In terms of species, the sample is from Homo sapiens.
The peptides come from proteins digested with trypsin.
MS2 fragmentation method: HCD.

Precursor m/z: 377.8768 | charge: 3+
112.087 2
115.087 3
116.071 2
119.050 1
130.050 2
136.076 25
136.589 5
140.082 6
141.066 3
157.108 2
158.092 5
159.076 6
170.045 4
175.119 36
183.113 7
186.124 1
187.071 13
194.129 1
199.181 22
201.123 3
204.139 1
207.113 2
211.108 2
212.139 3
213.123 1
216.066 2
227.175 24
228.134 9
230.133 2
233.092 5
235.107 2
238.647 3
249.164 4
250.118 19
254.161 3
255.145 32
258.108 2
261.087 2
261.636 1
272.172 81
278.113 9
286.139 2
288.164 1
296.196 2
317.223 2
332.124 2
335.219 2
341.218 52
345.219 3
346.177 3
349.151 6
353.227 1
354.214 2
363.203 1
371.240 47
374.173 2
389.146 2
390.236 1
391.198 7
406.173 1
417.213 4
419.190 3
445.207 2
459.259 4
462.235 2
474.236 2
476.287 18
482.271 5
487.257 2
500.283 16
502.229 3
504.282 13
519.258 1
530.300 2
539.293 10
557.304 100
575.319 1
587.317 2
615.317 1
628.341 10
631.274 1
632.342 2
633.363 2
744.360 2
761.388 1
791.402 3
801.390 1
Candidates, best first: {"LLNYAGEVPR": "99%"}
Modified residues: none
Formula: C51H82N14O15
Precursor error: +0.1 ppm
Backbone bonds with an ion: 8 of 9
Precursor neutral mass: 1130.609 Da
Residues the ladder does not order: none
Marked peaks: 175.119 is y1 +R; 272.172 is y2 +P; 136.589 is y2(2+); 371.240 is y3 +V; 186.124 is y3(2+); 500.283 is y4 +E; 557.304 is y5 +G; 628.341 is y6 +A; 791.402 is y7 +Y; 227.175 is b2 +LL; 341.218 is b3 +N; 504.282 is b4 +Y; 575.319 is b5 +A; 632.342 is b6 +G; 761.388 is b7 +E; 157.108 is y1-H2O; 158.092 is y1-NH3; 254.161 is y2-H2O; 255.145 is y2-NH3; 353.227 is y3-H2O; 354.214 is y3-NH3; 482.271 is y4-H2O; 539.293 is y5-H2O; 487.257 is b4-NH3; 615.317 is b6-NH3; 744.360 is b7-NH3; 199.181 is a2; 476.287 is a4; 159.076 is int(GE-CO); 187.071 is int(GE); 207.113 is int(YA-CO); 228.134 is int(LN); 235.107 is int(YA); 250.118 is int(NY-CO); 258.108 is int(AGE); 278.113 is int(NY); 286.139 is int(GEV); 349.151 is int(NYA); 391.198 is int(LNY); 406.173 is int(NYAG); 462.235 is int(LNYA); 112.087 is imm(R-NH3); 136.076 is imm(Y)